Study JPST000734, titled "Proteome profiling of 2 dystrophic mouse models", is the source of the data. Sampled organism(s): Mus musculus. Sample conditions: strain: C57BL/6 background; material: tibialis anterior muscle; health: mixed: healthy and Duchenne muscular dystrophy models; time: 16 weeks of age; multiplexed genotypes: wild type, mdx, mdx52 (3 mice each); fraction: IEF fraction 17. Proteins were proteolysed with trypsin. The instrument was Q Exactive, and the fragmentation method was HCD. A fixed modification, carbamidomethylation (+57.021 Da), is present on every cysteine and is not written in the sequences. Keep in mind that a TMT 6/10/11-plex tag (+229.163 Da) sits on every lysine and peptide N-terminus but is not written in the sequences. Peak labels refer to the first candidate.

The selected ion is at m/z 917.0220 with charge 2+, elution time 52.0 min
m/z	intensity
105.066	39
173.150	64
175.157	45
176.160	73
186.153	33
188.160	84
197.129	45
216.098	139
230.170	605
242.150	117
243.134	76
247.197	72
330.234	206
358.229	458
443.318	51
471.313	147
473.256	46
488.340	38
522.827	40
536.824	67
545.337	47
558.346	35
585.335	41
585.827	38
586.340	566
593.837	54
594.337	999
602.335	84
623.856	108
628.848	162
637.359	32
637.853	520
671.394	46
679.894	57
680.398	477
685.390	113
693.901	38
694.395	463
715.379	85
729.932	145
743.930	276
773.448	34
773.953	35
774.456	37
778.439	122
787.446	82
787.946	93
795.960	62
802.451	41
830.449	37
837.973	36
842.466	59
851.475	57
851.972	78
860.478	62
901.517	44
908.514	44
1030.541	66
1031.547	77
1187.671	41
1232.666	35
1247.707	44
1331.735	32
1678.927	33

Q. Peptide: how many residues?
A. It has 12 residues.

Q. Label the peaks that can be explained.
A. 216.098 SQ internal | 230.170 whole tag | 242.150 y2-18 | 243.134 y2-17 | 330.234 a1 | 358.229 b1 | 443.318 a2 | 471.313 b2 | 558.346 a3 | 585.335 b6-18^2 | 585.827 b6-17^2 | 586.340 b3 | 594.337 b6^2 | 602.335 DEK internal | 628.848 b7-18^2 | 637.853 b7^2 | 685.390 b8-18^2 | 694.395 b8^2 | 715.379 b4 | 743.930 b9^2 | 778.439 b10-18^2 | 787.446 b10^2 | 787.946 b10^2 iso1 | 842.466 b11-18^2 | 851.475 b11^2 | 851.972 b11^2 iso1 | 908.514 prec-17^2 | 1187.671 b6 | 1247.707 y9

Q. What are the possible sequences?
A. QLDEKDSLVSQL [99%]

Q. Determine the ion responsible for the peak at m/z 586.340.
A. You are looking at b3 at m/z 586.340, which corresponds to the first 3 residues (QLD), charge 1+.

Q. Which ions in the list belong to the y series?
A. y9.

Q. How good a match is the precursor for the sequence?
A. Taking 917.0221 as the calculated m/z, the error equals -0.1 ppm.

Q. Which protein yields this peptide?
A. Myosin-1 (Myh1, Q5SX40), residues 1297 to 1308.